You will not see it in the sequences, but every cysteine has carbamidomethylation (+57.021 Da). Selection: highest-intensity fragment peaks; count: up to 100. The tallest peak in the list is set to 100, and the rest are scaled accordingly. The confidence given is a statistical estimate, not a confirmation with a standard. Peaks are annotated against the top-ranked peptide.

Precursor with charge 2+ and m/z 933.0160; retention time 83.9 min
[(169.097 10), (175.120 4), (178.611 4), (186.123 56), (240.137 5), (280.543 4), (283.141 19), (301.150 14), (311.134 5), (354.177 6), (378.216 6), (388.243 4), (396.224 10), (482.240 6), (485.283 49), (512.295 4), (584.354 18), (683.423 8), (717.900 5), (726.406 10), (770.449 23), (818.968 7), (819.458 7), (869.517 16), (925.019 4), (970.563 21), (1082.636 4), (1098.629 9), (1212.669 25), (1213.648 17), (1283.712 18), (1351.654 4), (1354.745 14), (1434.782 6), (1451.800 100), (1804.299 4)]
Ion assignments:
- 1451.800: y15
- 186.123: internal-GK
- 485.283: y5
- 1212.669: y12
- 770.449: y8
- 970.563: y10
- 1283.712: y13
- 584.354: y6
- 869.517: y9
- 1354.745: y14
- 301.150: internal-DGK
- 169.097: internal-PA
- 726.406: y15^2
- 396.224: b4-H2O
- 1098.629: y11
- 683.423: y7
- 818.968: y17^2
- 354.177: internal-PAAN
- 482.240: internal-PAANQ
- 1434.782: y15-NH3
- 240.137: internal-PAA
- 717.900: y15-NH3^2
- 175.120: y1
Rank 1: LDGKPAANQTVSVVPGGVR - confident, 99%
Modifications: none | Chemical formula: C80H137N25O26 | Precursor mass error: +0.4 ppm | Bonds covered: 13 of 18 | Source protein: DUF4198 domain-containing protein (Rmet_5638, Q1LBH9) | Observed mass: 1864.017 Da | Termini: one end was not made by the enzyme

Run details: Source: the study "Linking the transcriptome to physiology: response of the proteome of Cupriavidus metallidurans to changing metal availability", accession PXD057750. The sample was sourced from Cupriavidus metallidurans CH34. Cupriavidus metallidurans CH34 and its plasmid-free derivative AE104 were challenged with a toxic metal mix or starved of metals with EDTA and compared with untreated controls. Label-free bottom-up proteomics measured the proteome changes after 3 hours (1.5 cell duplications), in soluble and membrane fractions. The digest was prepared with trypsin. Spectra from Orbitrap Exploris 480, fragmentation method HCD.